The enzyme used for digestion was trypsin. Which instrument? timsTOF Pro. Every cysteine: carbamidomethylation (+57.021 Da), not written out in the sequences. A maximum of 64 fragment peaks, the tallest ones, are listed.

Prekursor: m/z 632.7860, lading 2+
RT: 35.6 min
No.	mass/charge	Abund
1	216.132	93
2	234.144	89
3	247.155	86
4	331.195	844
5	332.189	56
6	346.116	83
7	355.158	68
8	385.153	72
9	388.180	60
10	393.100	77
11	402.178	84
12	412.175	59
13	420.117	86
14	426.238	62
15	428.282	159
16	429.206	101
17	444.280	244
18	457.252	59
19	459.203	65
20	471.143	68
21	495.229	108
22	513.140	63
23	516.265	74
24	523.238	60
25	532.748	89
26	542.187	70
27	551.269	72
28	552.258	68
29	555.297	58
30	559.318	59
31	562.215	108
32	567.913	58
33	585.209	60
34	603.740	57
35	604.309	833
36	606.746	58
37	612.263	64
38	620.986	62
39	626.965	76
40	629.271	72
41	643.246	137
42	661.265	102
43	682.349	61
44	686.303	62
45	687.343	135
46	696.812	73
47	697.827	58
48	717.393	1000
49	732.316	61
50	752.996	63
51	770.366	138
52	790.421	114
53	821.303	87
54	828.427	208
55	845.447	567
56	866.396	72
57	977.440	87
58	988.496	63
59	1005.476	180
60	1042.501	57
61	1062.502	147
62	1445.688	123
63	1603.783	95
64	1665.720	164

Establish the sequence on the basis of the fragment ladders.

A precursor at m/z 632.7860 with charge 2+ means a neutral mass of 1263.557 Da.

y series, read from the C-terminus, beginning at water plus a proton (19.018):
y2 234.144: +215.126 = a gap that fits K + S (order open)
y3 331.195: +97.051 = P
y4 444.280: +113.085 = L/I
y5 604.309: +160.029 = C(+57.02)
y6 717.393: +113.084 = L/I
y7 845.447: +128.054 = Q
y8 1005.476: +160.029 = C(+57.02)
y9 1062.502: +57.026 = G
From the final y ion to the whole peptide (MH+): 202.06 = a gap that fits A + M, or D + S (order open)

Take a proton (1.007) as the start and read the b series from the N-terminus:
b? 420.117: +419.110 = a gap, left open
b? 661.265: +241.148 = a gap that fits L/I + Q (order open)

So far the sequence reads <202.06>GCQLCLP<215.126>, with masses in place of the unread parts. Read L as L or I.

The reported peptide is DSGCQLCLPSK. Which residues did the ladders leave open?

- DS: calculated 202.059, observed 202.06
- SK: calculated 215.127, observed 215.126
Whole peptide: calculated 1263.559 Da, measured 1263.557.

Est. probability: 0.99
Ion assignments:
mz,ion
234.144,y2
331.195,y3
444.280,y4
604.309,y5
717.393,y6
845.447,y7
1005.476,y8
1062.502,y9
420.117,b4
661.265,b6
216.132,y2-H2O
828.427,y7-NH3
523.238,y9-NH3 2+
643.246,b6-H2O
346.116,internal GCQ
402.178,internal CQL
459.203,internal GCQL